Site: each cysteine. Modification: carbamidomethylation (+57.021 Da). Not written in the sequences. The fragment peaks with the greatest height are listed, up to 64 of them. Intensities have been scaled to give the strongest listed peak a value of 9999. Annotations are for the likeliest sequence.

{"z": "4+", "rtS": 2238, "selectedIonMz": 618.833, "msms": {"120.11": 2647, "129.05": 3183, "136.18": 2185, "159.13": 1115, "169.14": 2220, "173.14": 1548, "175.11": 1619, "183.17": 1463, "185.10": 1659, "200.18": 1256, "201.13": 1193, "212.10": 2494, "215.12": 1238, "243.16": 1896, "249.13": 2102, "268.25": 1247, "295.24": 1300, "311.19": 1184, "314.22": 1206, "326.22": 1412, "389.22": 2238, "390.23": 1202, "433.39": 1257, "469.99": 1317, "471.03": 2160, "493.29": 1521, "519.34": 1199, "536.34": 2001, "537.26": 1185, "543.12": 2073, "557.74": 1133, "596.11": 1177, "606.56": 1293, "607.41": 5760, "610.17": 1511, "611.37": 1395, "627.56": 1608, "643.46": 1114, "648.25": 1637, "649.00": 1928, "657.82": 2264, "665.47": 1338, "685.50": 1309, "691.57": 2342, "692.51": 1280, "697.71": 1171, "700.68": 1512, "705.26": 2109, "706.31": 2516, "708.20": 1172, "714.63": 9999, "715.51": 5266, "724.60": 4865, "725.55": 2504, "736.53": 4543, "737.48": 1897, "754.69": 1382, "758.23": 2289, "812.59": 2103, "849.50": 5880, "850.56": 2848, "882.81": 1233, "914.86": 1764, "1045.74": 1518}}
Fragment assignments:
  175.11 y1
  627.56 y5
  724.60 y6
  212.10 b2-NH3
  691.57 y17 3+ or b18 3+
  120.11 imm(F)
  725.55 y6 isotope
Ranked matches:
1) NNTAMLTTFHEVNM[Oxidation]KPIILLR	90%
2) NNTAM[Oxidation]LTTFHEVNMKPIILLR	5%
The fragments leave the site open.
Formula: C109H182N30O31S2; Calculated mass: 2471.3029 Da; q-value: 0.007; Measured neutral mass: 2471.303 Da; Order not shown by the fragments: N1-K15

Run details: organism=Buchnera aphidicola str. APS (Acyrthosiphon pisum). Sample details: strain: APS (symbiont of Acyrthosiphon pisum); material: Buchnera cells isolated from pea aphids; host: Acyrthosiphon pisum line LSR1, 4th instar. The proteins had been digested by trypsin. Instrument of acquisition: Orbitrap Fusion. The fragment scans are low resolution (about ±0.5 m/z).